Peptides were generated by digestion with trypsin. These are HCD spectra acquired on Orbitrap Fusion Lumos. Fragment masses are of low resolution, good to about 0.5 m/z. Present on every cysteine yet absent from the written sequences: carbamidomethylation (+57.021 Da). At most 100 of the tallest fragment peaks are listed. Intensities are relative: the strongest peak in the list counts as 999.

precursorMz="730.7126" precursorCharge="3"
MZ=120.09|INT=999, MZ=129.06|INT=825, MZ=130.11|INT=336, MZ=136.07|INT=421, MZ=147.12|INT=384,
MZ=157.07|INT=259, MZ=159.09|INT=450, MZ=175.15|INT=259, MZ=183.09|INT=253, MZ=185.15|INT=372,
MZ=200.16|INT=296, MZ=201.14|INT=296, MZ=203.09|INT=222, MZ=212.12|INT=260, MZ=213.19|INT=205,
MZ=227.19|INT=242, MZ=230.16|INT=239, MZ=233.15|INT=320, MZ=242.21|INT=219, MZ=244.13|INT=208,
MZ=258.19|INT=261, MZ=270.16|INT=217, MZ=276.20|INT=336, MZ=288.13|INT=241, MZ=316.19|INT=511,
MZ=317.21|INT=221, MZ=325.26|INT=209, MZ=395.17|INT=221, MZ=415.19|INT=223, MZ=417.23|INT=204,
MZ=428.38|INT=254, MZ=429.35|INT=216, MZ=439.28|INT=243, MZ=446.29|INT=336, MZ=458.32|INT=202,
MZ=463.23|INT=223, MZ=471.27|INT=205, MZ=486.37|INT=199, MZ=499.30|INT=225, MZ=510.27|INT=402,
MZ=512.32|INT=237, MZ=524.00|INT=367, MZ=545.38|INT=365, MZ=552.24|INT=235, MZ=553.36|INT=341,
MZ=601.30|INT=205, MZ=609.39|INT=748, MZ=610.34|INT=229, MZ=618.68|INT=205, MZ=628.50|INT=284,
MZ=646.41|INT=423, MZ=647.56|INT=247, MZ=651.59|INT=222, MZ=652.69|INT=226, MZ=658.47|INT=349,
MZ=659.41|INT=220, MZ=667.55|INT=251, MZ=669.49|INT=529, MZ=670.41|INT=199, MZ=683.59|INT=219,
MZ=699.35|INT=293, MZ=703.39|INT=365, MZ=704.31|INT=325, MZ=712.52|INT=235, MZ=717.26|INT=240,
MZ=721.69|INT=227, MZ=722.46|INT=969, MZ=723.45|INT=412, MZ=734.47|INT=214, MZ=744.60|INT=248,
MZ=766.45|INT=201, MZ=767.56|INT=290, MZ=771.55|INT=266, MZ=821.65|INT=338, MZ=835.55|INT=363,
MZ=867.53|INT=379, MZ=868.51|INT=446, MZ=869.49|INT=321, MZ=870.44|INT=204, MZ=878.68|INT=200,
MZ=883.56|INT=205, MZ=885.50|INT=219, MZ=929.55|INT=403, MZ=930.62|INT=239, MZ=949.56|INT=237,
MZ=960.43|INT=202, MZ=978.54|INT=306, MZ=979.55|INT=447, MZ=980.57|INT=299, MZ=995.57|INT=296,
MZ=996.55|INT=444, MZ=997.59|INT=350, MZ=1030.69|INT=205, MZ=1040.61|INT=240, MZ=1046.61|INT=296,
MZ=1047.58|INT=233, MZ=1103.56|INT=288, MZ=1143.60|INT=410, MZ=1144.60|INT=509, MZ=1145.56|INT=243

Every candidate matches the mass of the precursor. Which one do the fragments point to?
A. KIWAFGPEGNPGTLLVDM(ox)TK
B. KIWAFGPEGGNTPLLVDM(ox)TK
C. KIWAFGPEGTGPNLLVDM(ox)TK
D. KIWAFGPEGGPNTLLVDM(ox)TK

Final answer: C, KIWAFGPEGTGPNLLVDM(ox)TK. The counts of b and y ions that match are 15 for A, 14 for B, 20 for C and 14 for D.

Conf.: 99%
Explained peaks:
120.09: Imm-F
147.12: y1
159.09: Imm-W
230.16: y2-H2O
242.21: b2
395.17: y3
428.38: b3
499.30: b4
510.27: y4
524.00: y9++
552.24: y10++
609.39: y5
610.34: y5 13C
646.41: b5
703.39: b6
722.46: y6
723.45: y6 13C
744.60: y14++
835.55: y7
929.55: b8
930.62: b8 13C
949.56: y8
1046.61: y9
1047.58: y9 13C
1103.56: y10
1144.60: b11
1145.56: b11 13C